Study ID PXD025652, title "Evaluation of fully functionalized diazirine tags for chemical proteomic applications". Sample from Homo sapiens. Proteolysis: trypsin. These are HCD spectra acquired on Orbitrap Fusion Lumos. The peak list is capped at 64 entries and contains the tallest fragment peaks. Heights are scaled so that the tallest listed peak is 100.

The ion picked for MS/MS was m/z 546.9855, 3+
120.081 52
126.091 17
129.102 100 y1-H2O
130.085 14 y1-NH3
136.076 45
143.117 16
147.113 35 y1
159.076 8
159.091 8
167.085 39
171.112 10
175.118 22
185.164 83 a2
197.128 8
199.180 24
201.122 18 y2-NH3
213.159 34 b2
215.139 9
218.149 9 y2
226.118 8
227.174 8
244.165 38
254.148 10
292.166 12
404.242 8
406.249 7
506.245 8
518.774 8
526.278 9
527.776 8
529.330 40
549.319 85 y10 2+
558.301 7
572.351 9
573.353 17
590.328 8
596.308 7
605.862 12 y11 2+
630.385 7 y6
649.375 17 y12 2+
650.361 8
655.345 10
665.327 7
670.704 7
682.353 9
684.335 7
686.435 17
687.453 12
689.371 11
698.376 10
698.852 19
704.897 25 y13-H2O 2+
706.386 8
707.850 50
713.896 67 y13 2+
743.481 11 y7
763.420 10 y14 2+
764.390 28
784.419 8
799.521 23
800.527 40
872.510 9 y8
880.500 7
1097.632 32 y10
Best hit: LVESLPQEIKANVAK
ID confidence: 99%
Other candidates: none found
Mods: none
Monoisotopic mass: 1637.9352 Da
Matched intensity: 43%
Cleavages seen: 10 of 14
Organism: Homo sapiens
Order not shown by the fragments: P6-Q7, K10-V13